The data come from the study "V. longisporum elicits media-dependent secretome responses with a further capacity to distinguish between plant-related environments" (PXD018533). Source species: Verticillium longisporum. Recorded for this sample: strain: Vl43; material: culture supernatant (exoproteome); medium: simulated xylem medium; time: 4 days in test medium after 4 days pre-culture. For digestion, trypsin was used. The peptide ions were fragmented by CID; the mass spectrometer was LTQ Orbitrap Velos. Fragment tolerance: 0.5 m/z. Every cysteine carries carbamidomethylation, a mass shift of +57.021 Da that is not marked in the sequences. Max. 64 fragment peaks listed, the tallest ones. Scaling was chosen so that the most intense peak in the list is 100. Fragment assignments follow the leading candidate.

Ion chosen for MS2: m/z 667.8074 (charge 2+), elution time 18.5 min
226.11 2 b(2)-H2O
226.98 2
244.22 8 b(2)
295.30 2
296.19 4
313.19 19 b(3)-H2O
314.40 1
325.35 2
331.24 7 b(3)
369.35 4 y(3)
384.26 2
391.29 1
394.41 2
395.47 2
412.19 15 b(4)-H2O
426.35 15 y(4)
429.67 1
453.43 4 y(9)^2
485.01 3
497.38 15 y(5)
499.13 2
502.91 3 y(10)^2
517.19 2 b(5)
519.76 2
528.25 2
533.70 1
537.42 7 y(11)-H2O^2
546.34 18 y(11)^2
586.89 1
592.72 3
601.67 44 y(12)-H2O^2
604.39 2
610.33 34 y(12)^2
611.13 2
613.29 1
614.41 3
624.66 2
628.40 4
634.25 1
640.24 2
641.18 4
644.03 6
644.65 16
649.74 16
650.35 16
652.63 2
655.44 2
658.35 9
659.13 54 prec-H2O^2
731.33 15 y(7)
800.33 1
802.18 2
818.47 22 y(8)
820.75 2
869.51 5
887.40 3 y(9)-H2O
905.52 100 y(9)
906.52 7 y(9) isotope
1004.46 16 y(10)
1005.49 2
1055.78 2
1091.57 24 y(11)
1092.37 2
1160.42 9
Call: DQSVSSSFAGGHR (99%)
Elemental formula: C54H83N19O21
Mass error: -0.6 ppm
Share of listed intensity explained: 75%
Backbone bonds with an ion: 9 of 12
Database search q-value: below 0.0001
Neutral mass: 1333.600 Da
Order not fixed by the main ion series: S7-F8, G11-R13